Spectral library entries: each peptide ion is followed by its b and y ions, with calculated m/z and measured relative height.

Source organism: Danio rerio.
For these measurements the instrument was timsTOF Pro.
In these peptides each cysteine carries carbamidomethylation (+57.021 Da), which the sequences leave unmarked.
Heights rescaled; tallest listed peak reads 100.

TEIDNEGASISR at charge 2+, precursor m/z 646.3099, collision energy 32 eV
231.098 65 b2
262.151 40 y2
344.182 57 b3
375.235 15 y3
459.209 37 b4
462.267 51 y4
533.304 44 y5
590.326 100 y6
702.294 13 b6
719.368 71 y7
759.316 50 b7
833.411 32 y8
948.438 71 y9
1030.469 31 b10
1061.522 34 y10
1117.501 31 b11

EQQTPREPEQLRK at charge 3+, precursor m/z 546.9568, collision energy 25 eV
258.108 18 b2
272.682 17 y4++
303.214 12 y2
337.203 10 y5++
385.730 40 y6++
386.167 8 b3
416.298 34 y3
450.251 17 y7++
487.215 7 b4
528.301 43 y8++
544.357 42 y4
576.828 30 y9++
627.352 100 y10++
673.399 44 y5
691.381 28 y11++
746.879 3 b12++
755.410 21 y12++
770.452 15 y6
869.411 7 b7
899.495 3 y7

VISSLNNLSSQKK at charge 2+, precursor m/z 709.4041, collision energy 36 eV
213.160 76 b2
403.266 56 y3
490.298 24 y4
500.308 22 b5
577.330 80 y5
690.414 18 y6
804.457 40 y7
841.478 16 b8
918.500 35 y8
1015.542 18 b10
1031.584 36 y9
1205.648 100 y11

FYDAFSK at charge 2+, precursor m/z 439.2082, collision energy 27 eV
234.145 14 y2
311.139 9 b2
381.213 46 y3
426.166 18 b3
452.250 37 y4
497.203 26 b4
567.277 100 y5
730.341 45 y6